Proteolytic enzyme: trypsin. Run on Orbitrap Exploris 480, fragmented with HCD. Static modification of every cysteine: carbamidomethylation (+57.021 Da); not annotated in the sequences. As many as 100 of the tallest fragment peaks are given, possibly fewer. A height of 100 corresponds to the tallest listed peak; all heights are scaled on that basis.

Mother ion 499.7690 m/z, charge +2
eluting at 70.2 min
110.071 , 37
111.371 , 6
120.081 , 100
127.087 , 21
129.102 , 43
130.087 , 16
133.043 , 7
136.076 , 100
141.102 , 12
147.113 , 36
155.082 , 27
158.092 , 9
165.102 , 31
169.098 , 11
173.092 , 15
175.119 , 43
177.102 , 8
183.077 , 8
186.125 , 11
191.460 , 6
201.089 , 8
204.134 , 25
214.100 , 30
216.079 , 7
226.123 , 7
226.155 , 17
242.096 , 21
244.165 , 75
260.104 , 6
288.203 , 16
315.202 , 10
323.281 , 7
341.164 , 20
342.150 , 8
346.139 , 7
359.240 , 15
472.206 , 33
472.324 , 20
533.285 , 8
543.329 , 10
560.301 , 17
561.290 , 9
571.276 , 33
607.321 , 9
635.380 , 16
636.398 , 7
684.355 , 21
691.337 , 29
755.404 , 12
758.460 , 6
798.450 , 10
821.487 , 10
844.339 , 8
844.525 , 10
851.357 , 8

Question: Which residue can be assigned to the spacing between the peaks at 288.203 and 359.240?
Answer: Observed 71.037, residue mass 71.037, matched to alanine (A).

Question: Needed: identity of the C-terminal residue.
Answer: Arginine, written R.

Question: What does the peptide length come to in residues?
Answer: The peptide is 8 residues long.

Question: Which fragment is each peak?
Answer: y1 (175.119), y2 (288.203), y3 (359.240), y4 (472.324), y6 (798.450), b2 (201.089), y1-NH3 (158.092), b2-H2O (183.077), b3-H2O (346.139), a2 (173.092), immonium Y (136.076)

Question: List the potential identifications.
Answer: EAYYLALR (99%)

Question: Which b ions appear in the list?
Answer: b2.

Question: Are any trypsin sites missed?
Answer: It has none.

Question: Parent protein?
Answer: Transcription regulator protein (Rmet_0896, Q1LPZ4), residues 301 to 308.